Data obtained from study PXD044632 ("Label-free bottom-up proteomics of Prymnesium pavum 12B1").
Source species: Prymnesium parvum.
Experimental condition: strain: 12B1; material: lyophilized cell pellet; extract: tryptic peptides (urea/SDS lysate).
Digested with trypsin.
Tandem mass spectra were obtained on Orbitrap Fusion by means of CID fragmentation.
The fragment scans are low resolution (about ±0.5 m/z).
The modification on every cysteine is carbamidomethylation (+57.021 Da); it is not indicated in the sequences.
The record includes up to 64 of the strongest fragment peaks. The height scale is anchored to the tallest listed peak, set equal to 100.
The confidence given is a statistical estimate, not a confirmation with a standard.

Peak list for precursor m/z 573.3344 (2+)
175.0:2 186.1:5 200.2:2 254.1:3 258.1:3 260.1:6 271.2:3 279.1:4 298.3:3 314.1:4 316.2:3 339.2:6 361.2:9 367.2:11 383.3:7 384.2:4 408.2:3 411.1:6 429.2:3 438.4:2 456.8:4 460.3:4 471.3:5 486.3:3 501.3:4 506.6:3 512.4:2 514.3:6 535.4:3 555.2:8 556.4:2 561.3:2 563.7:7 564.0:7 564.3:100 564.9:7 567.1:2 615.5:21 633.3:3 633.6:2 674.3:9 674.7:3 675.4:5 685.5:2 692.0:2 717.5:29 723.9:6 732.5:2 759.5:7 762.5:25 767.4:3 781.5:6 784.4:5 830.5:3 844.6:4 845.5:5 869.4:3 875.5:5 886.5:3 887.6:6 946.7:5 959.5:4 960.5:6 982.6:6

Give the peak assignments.
y2 = 260.1; y4 = 501.3; y5 = 615.5; y6 = 762.5; y7 = 875.5; y8 = 946.7; b2 = 200.2; b3 = 271.2; b8 = 886.5; b3-NH3 = 254.1; b4-NH3 = 367.2; b5-NH3 = 514.3; b8-NH3 = 869.4; b9-NH3 = 982.6; p-H2O++ = 564.3

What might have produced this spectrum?
QAALFNQLLK
Est. probability: 0.99

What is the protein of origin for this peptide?
Intron-binding protein aquarius (AB1Y20_013823, A0AB34IEC0), residues 367 to 376.

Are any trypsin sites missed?
There are none.

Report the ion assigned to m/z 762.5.
The identity of the m/z 762.5 peak is y6: the last 6 residues (FNQLLK), charge 1+.

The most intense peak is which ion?
The peak at m/z 564.3 belongs to p-H2O++, i.e. the whole peptide after loss of water.